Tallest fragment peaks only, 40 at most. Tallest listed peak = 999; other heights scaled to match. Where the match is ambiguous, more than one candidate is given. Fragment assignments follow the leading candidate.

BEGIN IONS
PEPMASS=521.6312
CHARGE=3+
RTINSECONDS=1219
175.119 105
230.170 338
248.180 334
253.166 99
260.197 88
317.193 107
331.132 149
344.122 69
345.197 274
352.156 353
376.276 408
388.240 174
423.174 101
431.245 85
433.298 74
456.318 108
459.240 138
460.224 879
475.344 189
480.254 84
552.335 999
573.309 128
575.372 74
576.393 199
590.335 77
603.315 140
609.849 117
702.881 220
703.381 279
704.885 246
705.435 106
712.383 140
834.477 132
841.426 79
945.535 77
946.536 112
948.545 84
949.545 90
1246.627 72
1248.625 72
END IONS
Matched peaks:
376.276,y1
475.344,y2
576.393,y3
705.435,y4
834.477,y5
552.335,y7²⁺
609.849,y8²⁺
345.197,b1
460.224,b2
573.309,b3
712.383,b4-NH3
841.426,b5-NH3
230.170,tag ion
Sequence: [TMT6plex]-DDLREETVK[TMT6plex]
Certainty: 99%
Other possibilities: none
Error: +0.0 ppm
Matched intensity: 52%
Protein match: LRR binding FLII interacting protein 1 (Lrrfip1, A0ABK0M8G1)
Position in protein: 473-481
Organism: Rattus norvegicus
Precursor neutral mass: 1561.872 Da

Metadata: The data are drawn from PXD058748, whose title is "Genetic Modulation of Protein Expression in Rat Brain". Sample source (organism): Rattus norvegicus. Recorded for this sample: material: whole brain. Protein cleavage by trypsin. Instrument: Orbitrap Fusion; fragmentation: HCD.